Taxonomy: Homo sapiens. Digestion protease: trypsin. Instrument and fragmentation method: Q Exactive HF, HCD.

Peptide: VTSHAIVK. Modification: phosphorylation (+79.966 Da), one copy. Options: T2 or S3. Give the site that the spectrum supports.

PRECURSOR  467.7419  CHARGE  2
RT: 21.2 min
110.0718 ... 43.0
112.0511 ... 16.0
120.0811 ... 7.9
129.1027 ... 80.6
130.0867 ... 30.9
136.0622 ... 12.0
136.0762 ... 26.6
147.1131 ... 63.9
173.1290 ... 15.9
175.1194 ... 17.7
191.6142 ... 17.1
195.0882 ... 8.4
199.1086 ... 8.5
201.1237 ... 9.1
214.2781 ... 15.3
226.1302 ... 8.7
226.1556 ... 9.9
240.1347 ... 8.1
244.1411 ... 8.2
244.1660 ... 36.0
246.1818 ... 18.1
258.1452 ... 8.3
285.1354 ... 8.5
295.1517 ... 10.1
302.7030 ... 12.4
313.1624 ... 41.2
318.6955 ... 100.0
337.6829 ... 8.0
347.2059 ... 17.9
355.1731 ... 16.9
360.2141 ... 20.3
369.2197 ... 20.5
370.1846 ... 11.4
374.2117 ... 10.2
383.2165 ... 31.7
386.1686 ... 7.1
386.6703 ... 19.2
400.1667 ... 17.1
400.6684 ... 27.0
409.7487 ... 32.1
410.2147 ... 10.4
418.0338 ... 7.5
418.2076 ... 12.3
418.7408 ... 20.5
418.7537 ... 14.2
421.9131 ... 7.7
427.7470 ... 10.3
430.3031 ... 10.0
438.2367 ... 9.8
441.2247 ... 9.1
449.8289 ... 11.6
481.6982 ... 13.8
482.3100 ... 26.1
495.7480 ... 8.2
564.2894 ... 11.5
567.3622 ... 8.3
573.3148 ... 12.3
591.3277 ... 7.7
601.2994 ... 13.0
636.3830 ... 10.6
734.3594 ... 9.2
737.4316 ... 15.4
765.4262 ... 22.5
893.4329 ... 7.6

On the basis of b2 at 201.1237 and y6 at 734.3594, the site that fits is S3, not T2. The location is S3: VTS(+79.97)HAIVK.

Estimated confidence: confident, 99%
Ion assignments: 147.1131: y1, 246.1818: y2, 430.3031: y4, 567.3622: y5, 734.3594: y6, 418.2076: y7(2+), 201.1237: b2, 129.1027: y1-H2O, 130.0867: y1-NH3, 636.3830: y6-H3PO4, 318.6955: y6-H3PO4(2+), 737.4316: y7-H3PO4, 369.2197: y7-H3PO4(2+), 591.3277: b6-H3PO4, 173.1290: a2, 418.7537: prec-H3PO4(2+), 110.0718: imm H